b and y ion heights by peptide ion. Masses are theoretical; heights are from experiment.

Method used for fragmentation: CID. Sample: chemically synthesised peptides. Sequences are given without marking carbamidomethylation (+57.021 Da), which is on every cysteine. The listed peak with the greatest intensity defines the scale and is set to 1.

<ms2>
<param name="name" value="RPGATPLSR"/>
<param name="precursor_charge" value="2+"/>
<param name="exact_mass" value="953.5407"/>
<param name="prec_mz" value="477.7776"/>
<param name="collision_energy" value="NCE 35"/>
<x>175.1190 242.1373 254.1611 262.1510 290.6637 311.1826 322.6899 347.2057 351.2007 375.2350 382.2197 390.7218 399.7271 472.2878 483.2674 573.3355 580.3202 644.3726 693.4042 701.3940 780.4363 798.4468</x>
<height>0.196 0.007 0.103 0.021 0.024 0.015 0.001 0.013 0.002 0.007 0.068 0.071 0.297 0.111 0.087 0.049 0.006 0.051 0.333 0.232 0.363 1.000</height>
<label>"y1" "b5++" "b2" "y2" "b6++" "b3" "y6++" "b7++" "y7++" "y3" "b4" "b8++" "y8++" "y4" "b5" "y5" "b6" "y6" "b7" "y7" "b8" "y8"</label>
</ms2>

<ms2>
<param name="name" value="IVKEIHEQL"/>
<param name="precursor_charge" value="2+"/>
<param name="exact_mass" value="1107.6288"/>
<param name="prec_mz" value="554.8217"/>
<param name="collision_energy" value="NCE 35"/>
<x>213.1598 235.6523 260.1605 320.1767 341.2547 360.7238 384.6980 389.2031 425.2451 448.7455 470.2973 489.2744 498.2797 526.2620 583.3813 639.3461 720.4403 768.3887 849.4828 896.4836 977.5414 995.5520</x>
<height>0.190 0.001 0.059 0.004 0.041 0.017 0.001 0.081 0.071 1.000 0.181 0.965 0.534 0.477 0.208 0.196 0.354 0.383 0.224 0.842 0.016 0.054</height>
<label>"b2" "b4++" "y2" "y5++" "b3" "b6++" "y6++" "y3" "b7++" "y7++" "b4" "b8++" "y8++" "y4" "b5" "y5" "b6" "y6" "b7" "y7" "b8" "y8"</label>
</ms2>

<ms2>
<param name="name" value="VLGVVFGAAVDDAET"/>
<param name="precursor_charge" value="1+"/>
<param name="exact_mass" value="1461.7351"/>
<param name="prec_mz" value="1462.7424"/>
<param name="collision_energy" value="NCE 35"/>
<x>468.3181 550.1991 615.3865 649.2675 672.4079 720.3046 743.4450 791.3417 814.4822 848.3632 913.5505 995.4316 1028.5775 1094.5000 1143.6045 1193.5685 1214.6416 1250.5900 1343.6842 1363.6740</x>
<height>0.019 0.006 0.029 0.015 0.055 0.011 0.192 0.019 0.475 0.169 0.434 0.312 0.140 0.137 0.211 0.021 0.476 0.108 1.000 0.006</height>
<label>"b5" "y5" "b6" "y6" "b7" "y7" "b8" "y8" "b9" "y9" "b10" "y10" "b11" "y11" "b12" "y12" "b13" "y13" "b14" "y14"</label>
</ms2>